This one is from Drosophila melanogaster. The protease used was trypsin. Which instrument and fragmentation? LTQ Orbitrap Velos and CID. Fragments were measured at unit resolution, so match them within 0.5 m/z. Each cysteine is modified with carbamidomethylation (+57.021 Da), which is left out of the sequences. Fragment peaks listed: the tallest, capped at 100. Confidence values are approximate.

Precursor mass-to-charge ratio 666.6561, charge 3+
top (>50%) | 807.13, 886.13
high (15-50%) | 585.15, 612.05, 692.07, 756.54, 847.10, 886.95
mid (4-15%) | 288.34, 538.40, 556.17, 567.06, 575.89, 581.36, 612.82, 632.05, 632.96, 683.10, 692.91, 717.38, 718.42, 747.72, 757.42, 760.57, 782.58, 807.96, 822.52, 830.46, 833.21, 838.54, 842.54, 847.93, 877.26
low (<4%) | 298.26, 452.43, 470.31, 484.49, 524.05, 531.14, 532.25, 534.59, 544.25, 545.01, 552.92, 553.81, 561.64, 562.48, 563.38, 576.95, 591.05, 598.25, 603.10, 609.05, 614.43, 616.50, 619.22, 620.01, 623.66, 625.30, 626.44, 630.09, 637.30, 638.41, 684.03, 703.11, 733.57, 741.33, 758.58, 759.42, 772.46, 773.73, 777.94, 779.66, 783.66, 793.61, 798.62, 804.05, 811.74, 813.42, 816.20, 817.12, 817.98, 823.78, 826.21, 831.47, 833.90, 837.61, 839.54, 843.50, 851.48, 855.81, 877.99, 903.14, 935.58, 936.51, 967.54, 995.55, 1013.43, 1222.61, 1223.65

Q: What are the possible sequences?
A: QVSATECPGTHIWNEIR
Certainty: very strong
Other contenders: n/a

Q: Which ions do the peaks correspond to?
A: y2 (288.34) | y14-H2O 3+ (556.17) | y9 2+ (563.38) | b11-H2O 2+ (575.89) | b11 2+ or y15-H2O 3+ (585.15) | y10 2+ (612.05) | y11-H2O 2+ (683.10) | y11 2+ (692.07) | y5 (717.38) | y5 13C (718.42) | y12-H2O 2+ or y12-NH3 2+ (747.72) | y12 2+ (756.54) | y13 2+ (807.13) | y6 (830.46) | y6 13C (831.47) | y14 2+ (842.54) | b15-H2O 2+ (847.10) | y15 2+ (886.13) | y16 2+ (935.58) | y7 (967.54) | y10 (1222.61) | y10 13C (1223.65)

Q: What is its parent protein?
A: Peptidoglycan-recognition protein SC1a (PGRP-SC1a, C0HK98), residues 162 to 178.

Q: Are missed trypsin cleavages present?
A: The peptide contains none.

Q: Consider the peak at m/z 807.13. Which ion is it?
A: m/z: 807.13 | Ion: y13 2+ | Description: the last 13 residues (TECPGTHIWNEIR), charge 2+

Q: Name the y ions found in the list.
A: y2, y5, y6, y7, y9, y10, y11, y12, y13, y14, y15 and y16.